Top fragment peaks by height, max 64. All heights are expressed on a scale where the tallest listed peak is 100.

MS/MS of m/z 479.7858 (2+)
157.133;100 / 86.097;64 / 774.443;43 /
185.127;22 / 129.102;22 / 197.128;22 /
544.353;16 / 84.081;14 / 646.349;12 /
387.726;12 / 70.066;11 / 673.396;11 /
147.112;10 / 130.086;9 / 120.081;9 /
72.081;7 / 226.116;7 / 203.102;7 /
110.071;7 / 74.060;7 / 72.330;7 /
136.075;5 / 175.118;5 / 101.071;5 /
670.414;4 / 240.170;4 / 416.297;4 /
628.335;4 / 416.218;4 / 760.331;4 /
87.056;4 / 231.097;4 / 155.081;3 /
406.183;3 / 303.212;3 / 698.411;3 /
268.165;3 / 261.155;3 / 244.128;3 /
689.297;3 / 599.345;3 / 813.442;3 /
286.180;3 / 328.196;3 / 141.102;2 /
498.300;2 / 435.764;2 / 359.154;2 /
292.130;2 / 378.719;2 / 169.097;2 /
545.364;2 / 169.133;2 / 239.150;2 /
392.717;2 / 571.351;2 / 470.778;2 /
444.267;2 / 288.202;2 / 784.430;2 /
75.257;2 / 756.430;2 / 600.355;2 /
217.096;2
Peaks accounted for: 74.060 imm(T); 84.081 imm(K-NH3); 86.097 imm(L/I); 101.071 imm(Q); 129.102 y1-H2O; 130.086 y1-NH3; 147.112 y1; 157.133 a2; 185.127 b2; 203.102 int(TE-CO); 231.097 int(TE); 268.165 b3-H2O; 303.212 y2; 328.196 y5-H2O++; 359.154 int(TEQ); 378.719 y6-H2O++; 387.726 y6++; 416.297 y3; 444.267 y7++; 470.778 precursor-H2O++; 544.353 y4; 673.396 y5; 756.430 y6-H2O; 774.443 y6
Peptide call: AITEQIRK (confidence 0.99)
Formula: C41H75N13O13 | Theoretical neutral mass: 957.5607 Da | Error: -3.8 ppm | Share of listed intensity explained: 68% | Cleavages seen: 7 of 7 | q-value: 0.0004 | Source protein: Nif-specific regulatory protein NifA (nifA, A0A0K2GIZ6) | Location: 30-37 | Species: Nitrospira moscoviensis | Order taken from the database: none

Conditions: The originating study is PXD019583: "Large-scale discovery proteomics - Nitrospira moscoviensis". The sample was obtained from Nitrospira moscoviensis. The sample: run type: fraction series; strain: M-1; genome: NZ_CP011801.1; material: cells; medium: NOB mineral salts medium with nitrite; setting: membrane bioreactor, steady state; extract: soluble protein fraction, high pH reversed-phase fractionated; fraction: high pH fraction 2. The protease used was trypsin. Instrument: Q Exactive.